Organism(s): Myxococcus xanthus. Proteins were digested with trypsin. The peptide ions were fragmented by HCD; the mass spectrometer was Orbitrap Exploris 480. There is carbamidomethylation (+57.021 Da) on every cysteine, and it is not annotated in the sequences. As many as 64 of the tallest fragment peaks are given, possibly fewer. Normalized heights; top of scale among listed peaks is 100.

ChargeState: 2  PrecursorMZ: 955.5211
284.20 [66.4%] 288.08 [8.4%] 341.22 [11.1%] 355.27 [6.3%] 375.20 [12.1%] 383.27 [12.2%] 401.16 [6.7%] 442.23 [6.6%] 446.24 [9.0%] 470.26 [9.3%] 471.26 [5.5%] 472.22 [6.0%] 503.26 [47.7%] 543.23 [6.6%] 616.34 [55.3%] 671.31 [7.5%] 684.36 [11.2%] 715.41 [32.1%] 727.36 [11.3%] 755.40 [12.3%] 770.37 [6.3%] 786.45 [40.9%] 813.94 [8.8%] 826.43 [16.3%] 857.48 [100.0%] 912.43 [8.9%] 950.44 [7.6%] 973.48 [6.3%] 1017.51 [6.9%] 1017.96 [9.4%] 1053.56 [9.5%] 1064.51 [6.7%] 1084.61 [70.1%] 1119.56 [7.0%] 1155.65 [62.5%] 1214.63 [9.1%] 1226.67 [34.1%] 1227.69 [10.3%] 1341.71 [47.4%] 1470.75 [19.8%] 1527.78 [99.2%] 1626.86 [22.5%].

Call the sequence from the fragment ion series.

For the precursor at m/z 955.5211 in charge state 2+, the neutral mass is 1909.028 Da.

Series: y; read from: C-terminus; start: water plus a proton (19.018):
y? 375.20: +356.18 = a gap (residues unknown)
y? 446.24: +71.04 = A
y? 503.26: +57.02 = G
y? 616.34: +113.08 = L/I
y? 715.41: +99.07 = V
y? 786.45: +71.04 = A
y? 857.48: +71.03 = A
y? 1084.61: +227.13 = a gap that fits A + R, or L/I + N, or Q + V (order open)
y? 1155.65: +71.04 = A
y? 1226.67: +71.02 = A
y? 1341.71: +115.04 = D
y? 1470.75: +129.04 = E
y? 1527.78: +57.03 = G
y? 1626.86: +99.08 = V
From the last y ion to the whole peptide (MH+): 283.17 = a gap (residues unknown)

b ions: N-terminus first, starting mass one proton (1.007):
b? 284.20: +283.19 = a gap (residues unknown)
b? 383.27: +99.07 = V
b? 684.36: +301.09 = a gap that fits D + W (order open)
b? 755.40: +71.04 = A
b? 826.43: +71.03 = A
b? 1053.56: +227.13 = a gap that fits A + R, or L/I + N, or Q + V (order open)

Sequence with mass gaps: {283.19}VGEDAA{227.13}AAVLGA{356.18}. L stands for leucine or isoleucine, which have the same mass.

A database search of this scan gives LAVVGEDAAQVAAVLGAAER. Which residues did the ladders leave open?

283.19 Da is LAV, whose residues add up to 283.190.
227.13 Da is QV, whose residues add up to 227.127.
356.18 Da is AER, whose residues add up to 356.181.
Total: 1909.027 Da calculated, 1909.028 Da from the precursor.

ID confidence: 99%
Peak labels:
ion	m/z
b3	284.20
internal-VAAV	341.22
a4	355.27
y3	375.20
b4	383.27
y4	446.24
y10-NH3++	470.26
y5	503.26
y6	616.34
b7	684.36
y7	715.41
y15-NH3++	727.36
b8	755.40
y8	786.45
y17++	813.94
b9	826.43
y9	857.48
b11	1053.56
y11	1084.61
y12	1155.65
y13	1226.67
y14	1341.71
y15	1470.75
y16	1527.78
y17	1626.86